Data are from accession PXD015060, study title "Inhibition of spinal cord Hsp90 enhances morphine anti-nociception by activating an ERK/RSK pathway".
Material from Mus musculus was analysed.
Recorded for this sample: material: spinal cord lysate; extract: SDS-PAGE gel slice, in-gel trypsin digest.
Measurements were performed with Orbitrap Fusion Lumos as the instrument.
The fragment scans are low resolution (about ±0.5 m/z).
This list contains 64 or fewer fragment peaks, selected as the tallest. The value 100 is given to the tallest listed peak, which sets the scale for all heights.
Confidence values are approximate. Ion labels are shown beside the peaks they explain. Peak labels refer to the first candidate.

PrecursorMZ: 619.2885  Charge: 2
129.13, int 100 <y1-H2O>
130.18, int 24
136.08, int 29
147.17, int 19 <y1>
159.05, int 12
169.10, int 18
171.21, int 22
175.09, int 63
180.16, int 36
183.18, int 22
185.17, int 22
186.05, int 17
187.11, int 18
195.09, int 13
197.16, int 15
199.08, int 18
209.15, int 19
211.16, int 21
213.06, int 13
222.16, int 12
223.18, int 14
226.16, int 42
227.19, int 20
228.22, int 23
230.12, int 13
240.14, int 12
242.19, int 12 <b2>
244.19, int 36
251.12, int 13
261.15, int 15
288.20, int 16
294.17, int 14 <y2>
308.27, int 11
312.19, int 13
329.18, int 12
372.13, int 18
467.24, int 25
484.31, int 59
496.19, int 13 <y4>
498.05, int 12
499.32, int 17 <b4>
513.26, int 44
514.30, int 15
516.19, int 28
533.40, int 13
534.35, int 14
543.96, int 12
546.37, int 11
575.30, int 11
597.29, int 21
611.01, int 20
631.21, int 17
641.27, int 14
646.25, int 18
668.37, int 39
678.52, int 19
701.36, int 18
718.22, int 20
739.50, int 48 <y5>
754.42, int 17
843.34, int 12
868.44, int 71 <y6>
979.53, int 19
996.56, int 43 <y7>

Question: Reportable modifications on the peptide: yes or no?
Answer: Yes, it has phosphorylation on Y5.

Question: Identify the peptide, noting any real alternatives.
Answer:
1) KIQEY[Phospho]AMFK, 99%

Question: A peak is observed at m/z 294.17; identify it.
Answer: m/z 294.17 corresponds to y2, i.e. the last 2 residues (FK), charge 1+.

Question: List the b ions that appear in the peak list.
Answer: b2 and b4.

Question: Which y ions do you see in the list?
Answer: y1, y2, y4, y5, y6 and y7.

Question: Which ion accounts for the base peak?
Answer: m/z 129.13 is labelled y1-H2O, which refers to the last residue (K), charge 1+ after loss of water.